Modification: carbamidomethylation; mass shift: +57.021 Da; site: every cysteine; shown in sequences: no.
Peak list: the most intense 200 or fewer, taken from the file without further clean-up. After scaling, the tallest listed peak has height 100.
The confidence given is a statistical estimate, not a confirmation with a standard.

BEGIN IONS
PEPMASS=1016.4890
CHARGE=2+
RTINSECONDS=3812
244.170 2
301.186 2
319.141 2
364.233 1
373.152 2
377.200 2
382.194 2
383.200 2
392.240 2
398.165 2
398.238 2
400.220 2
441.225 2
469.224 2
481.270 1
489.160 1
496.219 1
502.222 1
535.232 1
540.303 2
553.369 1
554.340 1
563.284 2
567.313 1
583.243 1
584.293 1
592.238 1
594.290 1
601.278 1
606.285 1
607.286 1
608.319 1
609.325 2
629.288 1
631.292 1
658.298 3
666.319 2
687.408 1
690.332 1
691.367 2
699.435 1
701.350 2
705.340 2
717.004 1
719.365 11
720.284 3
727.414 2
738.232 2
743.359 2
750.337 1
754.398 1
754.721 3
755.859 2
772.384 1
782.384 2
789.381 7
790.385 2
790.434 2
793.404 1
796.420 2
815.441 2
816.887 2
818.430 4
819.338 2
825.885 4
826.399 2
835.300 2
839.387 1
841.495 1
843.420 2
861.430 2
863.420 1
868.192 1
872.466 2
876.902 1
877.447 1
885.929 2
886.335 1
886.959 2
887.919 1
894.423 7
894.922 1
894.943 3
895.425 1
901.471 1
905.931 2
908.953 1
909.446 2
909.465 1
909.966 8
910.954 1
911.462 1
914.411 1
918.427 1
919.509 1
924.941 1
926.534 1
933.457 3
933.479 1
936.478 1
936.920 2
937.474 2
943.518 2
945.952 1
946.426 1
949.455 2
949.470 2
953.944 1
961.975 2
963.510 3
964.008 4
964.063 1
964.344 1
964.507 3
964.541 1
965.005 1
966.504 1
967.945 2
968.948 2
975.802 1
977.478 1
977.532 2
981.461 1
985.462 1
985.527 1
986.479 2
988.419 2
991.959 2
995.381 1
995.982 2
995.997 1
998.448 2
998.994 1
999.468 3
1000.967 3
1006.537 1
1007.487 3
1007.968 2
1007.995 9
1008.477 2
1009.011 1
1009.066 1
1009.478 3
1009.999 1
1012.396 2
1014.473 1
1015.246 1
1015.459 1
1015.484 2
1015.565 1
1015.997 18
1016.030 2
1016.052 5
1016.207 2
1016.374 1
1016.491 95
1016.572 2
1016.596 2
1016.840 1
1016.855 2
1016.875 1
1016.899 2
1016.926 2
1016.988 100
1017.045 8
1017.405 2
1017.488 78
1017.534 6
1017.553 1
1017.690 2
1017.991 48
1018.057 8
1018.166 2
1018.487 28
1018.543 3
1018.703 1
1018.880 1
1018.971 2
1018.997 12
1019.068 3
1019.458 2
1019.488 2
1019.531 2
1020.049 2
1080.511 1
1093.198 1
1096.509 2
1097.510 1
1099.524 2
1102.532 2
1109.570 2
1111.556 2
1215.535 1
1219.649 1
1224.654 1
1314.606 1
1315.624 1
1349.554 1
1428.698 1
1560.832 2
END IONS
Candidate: IMHSHLVDYFPEFDGPK 99%
Modified residues: none
Chemical formula: C95H134N22O26S
Calculated monoisotopic mass: 2030.9560 Da
Matched intensity: 23%
Identified fragments: precursor++ (1016.49), b6+ (719.37), y15++ (894.42), y7+ (789.38), y14++ (825.89), b7+ (818.43), b8+ (933.46), precursor-H2O++ (1007.49), b9+ (1096.51), y5+ (563.28), precursor-NH3++ isotope (1008.48), y13++ (782.38), y9+ (1099.52), y3+ (301.19), y7+ isotope (790.39), y15-NH3++ (885.93), precursor-NH3++ (1007.97), y2+ (244.17), y14-H2O++ (816.89), b6-H2O+ (701.35), y12-NH3++ (705.34), b3+ (382.19), a4+ (441.23), b4+ (469.22), b9+ isotope (1097.51), b5+ (606.29), y15++ 2nd isotope (895.43), y8-H2O+ (918.43), y15++ isotope (894.92)

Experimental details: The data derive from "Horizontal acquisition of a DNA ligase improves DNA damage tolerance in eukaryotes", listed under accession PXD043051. The sample comes from Adineta vaga. The sample: material: whole animal soluble protein extract. The protease used was trypsin. Instrument | timsTOF Pro.